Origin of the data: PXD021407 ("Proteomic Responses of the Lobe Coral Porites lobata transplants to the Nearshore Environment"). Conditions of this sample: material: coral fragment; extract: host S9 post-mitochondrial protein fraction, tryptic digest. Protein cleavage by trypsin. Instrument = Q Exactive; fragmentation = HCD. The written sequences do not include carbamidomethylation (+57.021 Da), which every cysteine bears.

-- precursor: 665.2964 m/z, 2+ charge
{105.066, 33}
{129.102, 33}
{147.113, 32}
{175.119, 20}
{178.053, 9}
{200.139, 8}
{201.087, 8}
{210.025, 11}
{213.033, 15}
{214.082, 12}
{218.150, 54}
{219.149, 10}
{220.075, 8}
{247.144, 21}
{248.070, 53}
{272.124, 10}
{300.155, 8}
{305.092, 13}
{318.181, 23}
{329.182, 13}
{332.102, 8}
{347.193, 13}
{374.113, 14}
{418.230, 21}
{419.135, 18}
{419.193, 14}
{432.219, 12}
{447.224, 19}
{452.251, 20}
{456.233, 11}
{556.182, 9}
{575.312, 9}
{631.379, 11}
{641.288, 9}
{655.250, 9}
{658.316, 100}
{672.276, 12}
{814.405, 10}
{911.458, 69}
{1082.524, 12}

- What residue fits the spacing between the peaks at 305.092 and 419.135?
  The gap equals 114.043 and corresponds to asparagine (N), which has a residue mass of 114.043.

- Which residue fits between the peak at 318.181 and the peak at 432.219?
  Observed difference: 114.038. Matching residue: asparagine (N). Residue mass: 114.043.

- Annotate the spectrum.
  - 129.102: y1-H2O
- 147.113: y1
- 220.075: a2
- 248.070: b2
- 305.092: b3
- 318.181: y3
- 332.102: internal CGN
- 419.135: b4
- 432.219: y4
- 447.224: y9-H2O 2+
- 456.233: y9 2+
- 556.182: b6-NH3
- 641.288: y6-NH3
- 655.250: b7-NH3
- 658.316: y6
- 672.276: b7
- 814.405: y8
- 911.458: y9
- 1082.524: y11

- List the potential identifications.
  SCGNPGVPENGNK
Match probability: 0.99

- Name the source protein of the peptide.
  Sushi, von Willebrand factor type A, EGF and pentraxin domain-containing protein 1-like (PLOB_00031174, A0ABN8MWG3), residues 2292 to 2304.

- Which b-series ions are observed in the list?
  b2, b3, b4 and b7.

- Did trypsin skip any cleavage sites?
  Missed sites: 0.

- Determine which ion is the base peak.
  m/z: 658.316 | Ion: y6 | Description: the last 6 residues (PENGNK), charge 1+